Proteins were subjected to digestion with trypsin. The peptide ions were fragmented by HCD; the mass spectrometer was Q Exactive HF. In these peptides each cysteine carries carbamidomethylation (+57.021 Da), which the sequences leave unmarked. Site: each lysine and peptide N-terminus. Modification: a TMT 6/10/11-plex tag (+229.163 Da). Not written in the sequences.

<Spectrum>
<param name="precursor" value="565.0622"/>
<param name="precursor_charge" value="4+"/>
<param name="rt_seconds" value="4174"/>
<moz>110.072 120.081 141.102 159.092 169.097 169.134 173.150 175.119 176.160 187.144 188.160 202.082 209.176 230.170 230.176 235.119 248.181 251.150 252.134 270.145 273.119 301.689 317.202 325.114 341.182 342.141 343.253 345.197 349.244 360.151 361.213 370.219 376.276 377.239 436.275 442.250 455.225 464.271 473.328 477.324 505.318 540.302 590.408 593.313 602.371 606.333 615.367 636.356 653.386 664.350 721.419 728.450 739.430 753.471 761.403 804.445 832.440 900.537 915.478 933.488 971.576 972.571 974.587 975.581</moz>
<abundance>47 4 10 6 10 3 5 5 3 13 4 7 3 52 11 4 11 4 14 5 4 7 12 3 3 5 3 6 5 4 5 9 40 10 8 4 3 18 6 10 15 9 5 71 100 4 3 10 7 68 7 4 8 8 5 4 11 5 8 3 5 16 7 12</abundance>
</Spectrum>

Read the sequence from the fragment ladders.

The 4+ precursor at m/z 565.0622 corresponds to a neutral mass of 2256.220 Da.

y series from the C-terminal end, starting value H2O + H+ (19.018):
y1 376.276: +357.258 = K(+229.16)
y2 505.318: +129.042 = E
y3 602.371: +97.053 = P
y4 739.430: +137.059 = H
End of the y ladder to MH+: 1517.80 = an open gap

Take a proton (1.007) as the start and read the b series from the N-terminus:
b1 317.202: +316.195 = S with the terminal +229.16
b2 464.271: +147.069 = F
b3 593.313: +129.042 = E
b4 664.350: +71.037 = A
b5 761.403: +97.053 = P
b6 832.440: +71.037 = A
b7 933.488: +101.048 = T

The complement of y 739.430 lies 585.32 from b 933.488: an open gap

Putting the steps together: SFEAPAT(585.32 Da)HPEK. This is not a full sequence.

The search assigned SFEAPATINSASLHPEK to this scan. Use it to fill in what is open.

585.32: INSASL, 585.312 by calculation
Total: 2256.216 Da calculated, 2256.220 Da from the precursor.

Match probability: 99%
Ion assignments:
602.371,y3
593.313,b3
664.350,b4
230.170,cleaved tag
110.072,immonium H
376.276,y1
464.271,b2
505.318,y2
252.134,internal PAT-H2O
317.202,b1
832.440,b6
141.102,internal AP-CO
169.097,internal AP
636.356,a4
370.219,y4²⁺
540.302,y8-H2O²⁺
739.430,y4
436.275,a2
915.478,b7-H2O
202.082,internal NS
721.419,y4-H2O
301.689,y3²⁺
361.213,y4-H2O²⁺
761.403,b5
270.145,internal PAT
120.081,immonium F
273.119,internal NSA
360.151,internal NSAS
235.119,internal HP
251.150,internal LH
804.445,a6
606.333,y9²⁺
442.250,y10³⁺
933.488,b7
341.182,internal APAT